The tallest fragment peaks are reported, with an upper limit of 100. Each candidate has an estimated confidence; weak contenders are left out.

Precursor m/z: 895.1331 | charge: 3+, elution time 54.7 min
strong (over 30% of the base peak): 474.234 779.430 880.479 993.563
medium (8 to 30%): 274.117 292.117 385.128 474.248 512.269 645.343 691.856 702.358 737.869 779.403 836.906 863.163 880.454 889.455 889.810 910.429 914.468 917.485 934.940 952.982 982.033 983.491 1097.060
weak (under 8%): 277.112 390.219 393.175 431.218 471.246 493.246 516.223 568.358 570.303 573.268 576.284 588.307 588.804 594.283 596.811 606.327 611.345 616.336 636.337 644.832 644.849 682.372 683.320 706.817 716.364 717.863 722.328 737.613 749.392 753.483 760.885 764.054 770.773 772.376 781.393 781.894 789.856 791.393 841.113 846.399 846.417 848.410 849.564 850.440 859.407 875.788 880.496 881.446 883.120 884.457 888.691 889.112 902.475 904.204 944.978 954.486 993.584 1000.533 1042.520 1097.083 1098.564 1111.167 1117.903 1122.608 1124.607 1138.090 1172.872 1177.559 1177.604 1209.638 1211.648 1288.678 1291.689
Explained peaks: y4 = 512.27, y5 +V = 611.35, y6 +A = 682.37, y7 +P = 779.43, y7^2 = 390.22, y8 +T = 880.48, y9 +L = 993.56, y10 +E = 1122.61, y11 +S = 1209.64, y17^2 = 917.49, b3 +(carb)-TFT = 393.18, b6 +VTE = 722.33, b7 +K = 850.44, b8^2 +P = 474.25, b10^2 +EV = 588.31, b11 +I = 1288.68, b11^2 = 644.85, b12^2 +D = 702.36, b13^2 +A = 737.87, b14^2 +S = 781.39, b17^2 +ELT = 952.98, y11-17^2 = 596.81, b2-18 = 274.12, b4-18 = 474.23, b11-17^2 = 636.34, b14-18^2 = 772.38, b15-18^2 = 836.91, prec-18^3 = 889.11, prec-17^3 = 889.46, b10^2 isotope = 588.80, b14^2 isotope = 781.89
Peptide candidates:
1) (carb)-TFTVTEKPEVIDASELTPAVTTYK: 0.85
2) other: 0.15
Elemental formula: C120H191N27O42 | Calculated monoisotopic mass: 2682.3640 Da | Error: +5.0 ppm | Matched intensity: 51% | Cleavages seen: 15 of 23

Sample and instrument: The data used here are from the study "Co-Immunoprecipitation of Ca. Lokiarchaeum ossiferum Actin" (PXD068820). The sample comes from Candidatus Lokiarchaeum ossiferum. Conditions of this sample: material: formaldehyde-crosslinked cell lysate; treatment: anti-Lokiactin antibody pull-down; extract: immunoprecipitation, on-bead digest. Digestion was done with trypsin. Instrument of acquisition: timsTOF HT.